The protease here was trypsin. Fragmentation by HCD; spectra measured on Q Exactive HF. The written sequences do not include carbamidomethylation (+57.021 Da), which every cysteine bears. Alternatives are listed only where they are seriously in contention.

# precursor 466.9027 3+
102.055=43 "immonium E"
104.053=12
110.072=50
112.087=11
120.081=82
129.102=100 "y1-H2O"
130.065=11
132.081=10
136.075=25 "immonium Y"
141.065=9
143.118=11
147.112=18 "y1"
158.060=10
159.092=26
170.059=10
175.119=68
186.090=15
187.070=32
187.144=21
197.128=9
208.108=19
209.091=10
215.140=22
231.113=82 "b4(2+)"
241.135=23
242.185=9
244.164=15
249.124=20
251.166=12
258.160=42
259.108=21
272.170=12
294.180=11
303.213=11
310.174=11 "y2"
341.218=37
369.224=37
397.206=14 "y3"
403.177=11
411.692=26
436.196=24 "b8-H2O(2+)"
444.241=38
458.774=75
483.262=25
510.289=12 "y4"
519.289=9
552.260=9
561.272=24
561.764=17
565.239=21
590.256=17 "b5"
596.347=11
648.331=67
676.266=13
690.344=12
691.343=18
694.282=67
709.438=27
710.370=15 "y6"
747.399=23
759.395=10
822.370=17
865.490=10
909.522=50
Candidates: {"KTACEVAEISYK": "90%"}
Molecular formula: C60H99N15O21S | Theoretical neutral mass: 1397.6861 Da | Precursor error: +0.1 ppm | Matched intensity: 22% | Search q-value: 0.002 | Precursor neutral mass: 1397.686 Da